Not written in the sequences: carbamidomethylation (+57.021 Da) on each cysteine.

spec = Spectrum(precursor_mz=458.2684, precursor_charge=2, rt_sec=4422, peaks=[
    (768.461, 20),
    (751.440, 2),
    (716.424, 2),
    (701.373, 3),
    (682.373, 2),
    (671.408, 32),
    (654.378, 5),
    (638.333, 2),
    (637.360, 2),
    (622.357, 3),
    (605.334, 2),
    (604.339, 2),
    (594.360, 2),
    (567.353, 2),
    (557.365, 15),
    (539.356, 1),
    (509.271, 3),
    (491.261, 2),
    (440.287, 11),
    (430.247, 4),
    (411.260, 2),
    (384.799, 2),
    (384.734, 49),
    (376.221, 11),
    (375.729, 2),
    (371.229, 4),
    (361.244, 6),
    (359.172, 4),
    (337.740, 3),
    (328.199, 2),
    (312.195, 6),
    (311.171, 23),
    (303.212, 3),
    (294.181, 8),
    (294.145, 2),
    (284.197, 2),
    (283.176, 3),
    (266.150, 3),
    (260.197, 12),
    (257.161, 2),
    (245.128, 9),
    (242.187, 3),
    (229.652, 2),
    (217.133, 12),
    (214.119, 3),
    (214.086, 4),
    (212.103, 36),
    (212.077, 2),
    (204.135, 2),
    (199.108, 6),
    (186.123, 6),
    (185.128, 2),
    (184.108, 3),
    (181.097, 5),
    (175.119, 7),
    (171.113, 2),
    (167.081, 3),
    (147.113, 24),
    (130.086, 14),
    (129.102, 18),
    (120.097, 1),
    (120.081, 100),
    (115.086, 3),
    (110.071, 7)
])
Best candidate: FPNVPTLK [0.60] / FPNVPTIK [0.40]
The I/L forms fit the peaks equally well.
Precursor neutral mass: 914.522 Da
Assigned peaks under the best match: imm F at 120.08, y1-H2O at 129.10, y1-NH3 at 130.09, y1 at 147.11, int(PT-CO) at 171.11, int(PT-H2O) at 181.10, int(PN-CO) at 184.11, int(NV-CO) at 186.12, int(PT) at 199.11, int(PN) at 212.10, int(NV) at 214.12, a2 at 217.13, y4++ at 229.65, y2-H2O at 242.19, b2 at 245.13, y2 at 260.20, int(PNV) at 311.17, b3 at 359.17, y3 at 361.24, y7-H2O++ at 375.73, y7-NH3++ at 376.22, y7++ at 384.73, int(VPTL) at 411.26, y4-H2O at 440.29, int(PNVPT) at 509.27, y5-H2O at 539.36, y5 at 557.37, int(PNVPTL) at 622.36, b6-H2O at 638.33, y6-NH3 at 654.38, y6 at 671.41, y7-NH3 at 751.44, y7 at 768.46

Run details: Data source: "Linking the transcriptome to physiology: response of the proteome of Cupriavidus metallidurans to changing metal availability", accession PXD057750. Species sampled: Cupriavidus metallidurans CH34. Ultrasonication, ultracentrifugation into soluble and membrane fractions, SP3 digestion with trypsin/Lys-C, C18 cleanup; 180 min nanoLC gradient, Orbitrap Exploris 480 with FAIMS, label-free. Recorded for this sample: medium: Tris-buffered mineral salt medium with sodium gluconate. The peptides result from digestion with trypsin. Peptides were fragmented with HCD and the spectra were recorded on Orbitrap Exploris 480.